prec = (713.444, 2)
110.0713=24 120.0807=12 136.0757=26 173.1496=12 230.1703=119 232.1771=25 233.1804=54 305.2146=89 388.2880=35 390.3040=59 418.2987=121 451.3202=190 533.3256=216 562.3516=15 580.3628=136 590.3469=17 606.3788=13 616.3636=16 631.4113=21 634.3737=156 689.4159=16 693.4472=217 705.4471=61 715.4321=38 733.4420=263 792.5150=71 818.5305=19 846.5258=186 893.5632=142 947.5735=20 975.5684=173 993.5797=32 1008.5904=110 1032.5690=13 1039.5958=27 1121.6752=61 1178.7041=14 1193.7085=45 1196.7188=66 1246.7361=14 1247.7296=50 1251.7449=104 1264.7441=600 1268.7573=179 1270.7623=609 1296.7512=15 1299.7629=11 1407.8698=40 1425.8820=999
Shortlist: {"[TMTpro]-LDTVLEK[TMTpro]": "99%"}
PTMs: a TMTpro tag on the N-terminus and a TMTpro tag on K7
Matched intensity: 60%
Backbone bonds with an ion: 6 of 6
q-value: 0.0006
Residues the ladder does not order: none
Identified fragments: 305.2146: whole tag; 390.3040: a1; 418.2987: b1; 451.3202: y1; 533.3256: b2; 562.3516: y2-H2O; 580.3628: y2; 606.3788: a3; 616.3636: b3-H2O; 634.3737: b3; 693.4472: y3; 705.4471: a4; 715.4321: b4-H2O; 733.4420: b4; 792.5150: y4; 818.5305: a5; 846.5258: b5; 893.5632: y5; 947.5735: a6; 975.5684: b6; 1008.5904: y6; 1425.8820: precursor

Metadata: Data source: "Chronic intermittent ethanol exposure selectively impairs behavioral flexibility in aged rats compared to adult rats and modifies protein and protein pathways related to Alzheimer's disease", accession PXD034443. Taxonomy: Rattus norvegicus. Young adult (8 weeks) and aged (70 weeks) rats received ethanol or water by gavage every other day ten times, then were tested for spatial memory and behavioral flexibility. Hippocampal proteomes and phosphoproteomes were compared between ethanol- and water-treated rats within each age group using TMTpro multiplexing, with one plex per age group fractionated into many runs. Experimental condition: material: hippocampus; time: young adult (8 weeks old at start); tmt mix: ethanol gavage and water gavage rats; fraction: 5. Digest: trypsin. The experiment used Q Exactive HF as its mass spectrometer.